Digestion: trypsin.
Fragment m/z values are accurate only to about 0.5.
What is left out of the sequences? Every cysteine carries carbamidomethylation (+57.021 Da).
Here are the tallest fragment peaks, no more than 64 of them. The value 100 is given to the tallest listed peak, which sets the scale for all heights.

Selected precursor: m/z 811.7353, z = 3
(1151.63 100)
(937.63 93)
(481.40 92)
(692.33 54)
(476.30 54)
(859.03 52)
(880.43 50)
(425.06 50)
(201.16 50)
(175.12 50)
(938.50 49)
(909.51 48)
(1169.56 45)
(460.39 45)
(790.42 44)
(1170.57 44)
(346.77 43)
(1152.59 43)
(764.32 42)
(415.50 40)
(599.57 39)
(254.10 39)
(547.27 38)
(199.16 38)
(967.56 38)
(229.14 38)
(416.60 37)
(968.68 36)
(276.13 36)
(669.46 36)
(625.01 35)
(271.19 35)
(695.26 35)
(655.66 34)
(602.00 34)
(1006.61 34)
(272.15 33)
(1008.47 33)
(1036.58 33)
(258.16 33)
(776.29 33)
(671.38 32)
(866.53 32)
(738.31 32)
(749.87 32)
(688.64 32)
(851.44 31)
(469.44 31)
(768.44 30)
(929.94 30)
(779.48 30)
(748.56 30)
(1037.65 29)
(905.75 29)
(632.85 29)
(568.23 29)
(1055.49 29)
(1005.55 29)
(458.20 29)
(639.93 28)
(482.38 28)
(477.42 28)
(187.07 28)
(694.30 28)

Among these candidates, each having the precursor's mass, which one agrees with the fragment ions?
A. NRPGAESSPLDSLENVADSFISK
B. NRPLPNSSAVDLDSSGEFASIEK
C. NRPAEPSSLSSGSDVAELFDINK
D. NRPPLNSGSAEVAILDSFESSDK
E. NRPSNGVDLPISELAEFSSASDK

Answer: B
b and y ions matched to peaks: 6 for A, 19 for B, 4 for C, 6 for D and 5 for E.

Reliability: 0.99
Explained peaks: {"271.19": "b2+", "276.13": "y2+", "346.77": "b6++", "458.20": "y4-H2O+", "469.44": "b9++", "476.30": "y4+", "481.40": "b4+", "482.38": "b4+ iso1", "547.27": "y5+", "632.85": "b12++ or y12-H2O++", "692.33": "b6+", "694.30": "y6+", "779.48": "b7+", "866.53": "b8+", "880.43": "y8+", "937.63": "b9+", "938.50": "b9+ iso1", "967.56": "y9+", "1036.58": "b10+", "1151.63": "b11+", "1152.59": "b11+ iso1", "1169.56": "y11+"}